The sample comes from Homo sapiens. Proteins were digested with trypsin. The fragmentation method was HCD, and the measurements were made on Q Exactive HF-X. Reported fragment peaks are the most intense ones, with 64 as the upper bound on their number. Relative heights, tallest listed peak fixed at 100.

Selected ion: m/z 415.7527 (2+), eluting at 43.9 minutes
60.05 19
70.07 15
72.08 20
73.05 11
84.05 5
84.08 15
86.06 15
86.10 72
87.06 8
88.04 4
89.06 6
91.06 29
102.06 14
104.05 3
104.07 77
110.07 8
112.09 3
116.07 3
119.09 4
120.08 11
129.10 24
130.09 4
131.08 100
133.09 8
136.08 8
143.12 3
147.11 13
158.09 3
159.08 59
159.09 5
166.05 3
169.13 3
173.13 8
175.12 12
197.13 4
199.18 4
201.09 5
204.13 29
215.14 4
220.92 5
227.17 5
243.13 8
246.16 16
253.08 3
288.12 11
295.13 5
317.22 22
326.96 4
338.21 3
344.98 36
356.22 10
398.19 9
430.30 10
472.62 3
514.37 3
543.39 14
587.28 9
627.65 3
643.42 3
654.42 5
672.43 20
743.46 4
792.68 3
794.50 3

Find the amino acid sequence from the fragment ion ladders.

The precursor at m/z 415.7527 with charge 2+ has a neutral mass of 829.491 Da.

Take water plus a proton (19.018) as the start and read the y series from the C-terminus:
y1 147.11: +128.09 = K
y2 204.13: +57.02 = G
y3 317.22: +113.09 = L/I
y4 430.30: +113.08 = L/I
y5 543.39: +113.09 = L/I
y6 672.43: +129.04 = E
y7 743.46: +71.03 = A
Step from the last y ion to MH+: 87.04 = S

For the b series, read from the N-terminus and start from a proton (1.007):
b2 159.08: +158.07 = possibly A + S, or G + T (order not shown)
b3 288.12: +129.04 = E

The sequence assigned to this spectrum is SAELLLGK, and its computed mass is 829.491 Da. Caveat: nothing in these steps tells L from I.

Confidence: high
Annotation: y1+ +K = 147.11 | y2+ +G = 204.13 | y3+ +L = 317.22 | y4+ +L = 430.30 | y5+ +L = 543.39 | y6+ +E = 672.43 | y7+ +A = 743.46 | b2+ +SA = 159.08 | b3+ +E = 288.12 | y1-H2O+ = 129.10 | y1-NH3+ = 130.09 | y6-H2O+ = 654.42 | a1+ = 60.05 | a2+ = 131.08 | int(LL-CO) = 199.18 | int(AE) = 201.09 | int(EL-CO) = 215.14 | int(LL) = 227.17 | int(EL) = 243.13 | int(ELL-H2O) = 338.21 | int(ELL) = 356.22 | Imm-E-H2O = 84.05 | Imm-K-NH3 = 84.08 | Imm-L/I = 86.10 | Imm-E = 102.06